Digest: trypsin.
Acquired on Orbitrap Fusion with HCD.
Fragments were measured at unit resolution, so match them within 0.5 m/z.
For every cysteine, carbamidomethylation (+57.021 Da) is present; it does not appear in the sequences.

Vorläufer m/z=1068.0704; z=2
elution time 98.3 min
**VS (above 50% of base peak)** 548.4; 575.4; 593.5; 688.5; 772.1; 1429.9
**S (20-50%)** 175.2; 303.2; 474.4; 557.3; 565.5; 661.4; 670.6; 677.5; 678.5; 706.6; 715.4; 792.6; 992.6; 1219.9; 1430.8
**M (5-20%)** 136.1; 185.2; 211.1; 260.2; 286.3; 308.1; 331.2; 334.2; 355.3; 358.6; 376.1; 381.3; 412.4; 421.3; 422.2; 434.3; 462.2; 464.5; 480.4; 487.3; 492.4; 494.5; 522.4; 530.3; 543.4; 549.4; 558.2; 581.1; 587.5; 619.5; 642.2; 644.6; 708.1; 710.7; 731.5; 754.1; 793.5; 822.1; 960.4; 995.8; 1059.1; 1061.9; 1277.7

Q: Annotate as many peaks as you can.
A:
  136.1 imm(Y)
  175.2 y1
  185.2 b2
  286.3 b3
  355.3 b4-18
  412.4 b5-18
  434.3 y3-17
  548.4 y4
  549.4 y4+i
  565.5 a6
  575.4 b6-18
  593.5 b6
  677.5 y5
  678.5 a7
  688.5 b7-18
  706.6 b7
  715.4 y13^2
  772.1 y14^2
  792.6 y6
  793.5 y6+i
  992.6 y8
  1059.1 precursor-18^2
  1219.9 y11
  1429.9 y13
  1430.8 y13+i

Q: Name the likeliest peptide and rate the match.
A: ALTSGYLPLGGISIDEPLYR
Certainty: 0.99
Competing matches: n/a

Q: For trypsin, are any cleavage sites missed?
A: There are none.

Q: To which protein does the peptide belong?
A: Aminotransferase class III-fold pyridoxal phosphate-dependent enzyme (KEC54_16230, A0AAX3W9N1), residues 285 to 304; the same sequence is also encoded elsewhere (other genes: 2).

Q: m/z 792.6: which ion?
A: The annotation at m/z 792.6 is y6, which stands for the last 6 residues (DEPLYR), charge 1+.